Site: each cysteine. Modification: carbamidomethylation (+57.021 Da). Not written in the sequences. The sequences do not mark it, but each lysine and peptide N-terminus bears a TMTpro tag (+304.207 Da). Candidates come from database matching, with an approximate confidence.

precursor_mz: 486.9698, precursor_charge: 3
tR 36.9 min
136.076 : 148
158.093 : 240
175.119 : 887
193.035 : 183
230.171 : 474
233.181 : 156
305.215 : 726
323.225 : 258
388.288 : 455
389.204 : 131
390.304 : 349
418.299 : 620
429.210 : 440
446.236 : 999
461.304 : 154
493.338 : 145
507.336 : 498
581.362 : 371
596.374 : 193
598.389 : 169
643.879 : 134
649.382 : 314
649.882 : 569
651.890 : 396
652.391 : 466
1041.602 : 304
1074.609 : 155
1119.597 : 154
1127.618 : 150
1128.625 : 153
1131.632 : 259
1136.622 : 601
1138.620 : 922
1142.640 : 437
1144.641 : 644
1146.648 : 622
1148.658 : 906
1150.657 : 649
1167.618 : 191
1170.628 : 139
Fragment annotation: {"175.119": "y1 +R", "446.236": "y4 +PSS", "1041.602": "y6 +YK", "418.299": "b1 +I", "581.362": "b2 +Y", "507.336": "b3²⁺ +K", "158.093": "y1-NH3", "429.210": "y4-NH3", "390.304": "a1", "136.076": "imm. Y", "305.215": "tag ion"}
Suggested sequence: IYKPSSR
Match probability: 90%
Mods: only the fixed ones | Error: +1.7 ppm | Bond coverage: 4 of 6 | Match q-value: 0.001 | Source protein: U2 snRNP-associated SURP motif-containing protein (U2surp, Q6NV83) | Neutral mass: 1457.888 Da

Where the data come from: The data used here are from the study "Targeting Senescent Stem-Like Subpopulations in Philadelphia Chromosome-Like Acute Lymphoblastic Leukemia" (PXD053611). The specimen is from Mus musculus. The sample: run type: fraction series; material: leukemia cells from xenograft; health: CRLF2-rearranged Ph-like B-cell acute lymphoblastic leukemia; treatment: ruxolitinib in vivo; extract: TiO2 phosphopeptide enrichment; mixed channels: ruxolitinib 0, 3, 7, 28, 56 days in two xenograft models; fraction: 12. enzyme=trypsin. Setup: Q Exactive HF, HCD.